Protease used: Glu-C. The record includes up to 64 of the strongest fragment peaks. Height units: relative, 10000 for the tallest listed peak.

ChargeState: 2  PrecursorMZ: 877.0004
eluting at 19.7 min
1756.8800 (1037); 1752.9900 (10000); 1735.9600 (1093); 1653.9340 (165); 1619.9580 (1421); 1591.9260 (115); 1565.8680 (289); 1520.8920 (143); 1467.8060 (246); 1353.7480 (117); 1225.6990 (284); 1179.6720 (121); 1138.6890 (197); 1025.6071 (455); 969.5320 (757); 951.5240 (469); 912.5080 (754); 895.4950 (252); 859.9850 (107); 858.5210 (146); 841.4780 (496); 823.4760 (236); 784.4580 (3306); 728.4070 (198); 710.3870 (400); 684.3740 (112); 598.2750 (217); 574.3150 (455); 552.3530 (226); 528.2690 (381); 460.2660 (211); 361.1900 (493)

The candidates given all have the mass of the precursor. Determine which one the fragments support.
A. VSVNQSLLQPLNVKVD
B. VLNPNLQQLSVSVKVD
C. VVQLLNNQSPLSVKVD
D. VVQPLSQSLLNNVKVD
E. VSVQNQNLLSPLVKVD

Answer A: VSVNQSLLQPLNVKVD. Matching the b and y ions to the spectrum gives 16 for A, 3 for B, 3 for C, 5 for D and 6 for E.

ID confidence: 99%
Fragment matches:
574.3150 → y5+
784.4580 → y7+
912.5080 → y8+
1025.6071 → y9+
1138.6890 → y10+
1225.6990 → y11+
1353.7480 → y12+
1467.8060 → y13+
1653.9340 → y15+
528.2690 → b5+
728.4070 → b7+
841.4780 → b8+
969.5320 → b9+
1179.6720 → b11+
1520.8920 → b14+
1619.9580 → b15+
895.4950 → y8-NH3+
598.2750 → b6-NH3+
710.3870 → b7-H2O+
823.4760 → b8-H2O+
951.5240 → b9-H2O+
1752.9900 → p+
552.3530 → internal PLNVK